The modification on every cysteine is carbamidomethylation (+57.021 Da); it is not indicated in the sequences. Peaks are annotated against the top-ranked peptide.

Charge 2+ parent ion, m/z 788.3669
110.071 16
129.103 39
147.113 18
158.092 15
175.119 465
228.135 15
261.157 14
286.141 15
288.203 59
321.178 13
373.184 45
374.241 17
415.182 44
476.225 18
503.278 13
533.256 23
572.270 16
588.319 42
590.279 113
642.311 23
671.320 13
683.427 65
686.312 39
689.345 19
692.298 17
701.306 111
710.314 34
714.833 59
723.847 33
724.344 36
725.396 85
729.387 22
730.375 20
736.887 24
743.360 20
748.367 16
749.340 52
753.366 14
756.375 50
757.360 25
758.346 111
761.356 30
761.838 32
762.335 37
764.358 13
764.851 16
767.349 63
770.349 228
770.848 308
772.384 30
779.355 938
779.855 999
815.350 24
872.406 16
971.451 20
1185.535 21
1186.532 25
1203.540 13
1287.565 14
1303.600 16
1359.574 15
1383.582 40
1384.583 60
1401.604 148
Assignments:
y1 +R 175.119
y3 +WD 476.225
y9 1203.540
y11^2 +SR 723.847
b3 +ESR 373.184
b6 +PSE 686.312
b7 +E 815.350
b8 +R 971.451
b11 +EWD 1401.604
b11^2 701.306
y1-17 158.092
y5-18 743.360
y6-18 872.406
y9-18 1185.535
y10-18^2 671.320
y11-18^2 714.833
b11-18 1383.582
b11-17 1384.583
b11-18^2 692.298
p-18^2 779.355
p-17^2 779.855
y11^2 13C 724.344
y9-18 13C 1186.532
Candidates:
* ESRPSEEREWDR | 0.99
Chemical formula: C64H98N22O25
Monoisotopic mass: 1574.7073 Da
Error: +7.5 ppm
Explained intensity: 64%
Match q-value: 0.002
Organism: Homo sapiens
Stretches of unproven order: S2-R3, P4-E6, W10-D11

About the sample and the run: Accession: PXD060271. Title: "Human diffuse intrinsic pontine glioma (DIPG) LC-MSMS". Sampled organism(s): Homo sapiens. The sample: material: cells; extract: anti-Flag immunoprecipitation. The protease used was trypsin. Setup: Q Exactive HF, HCD.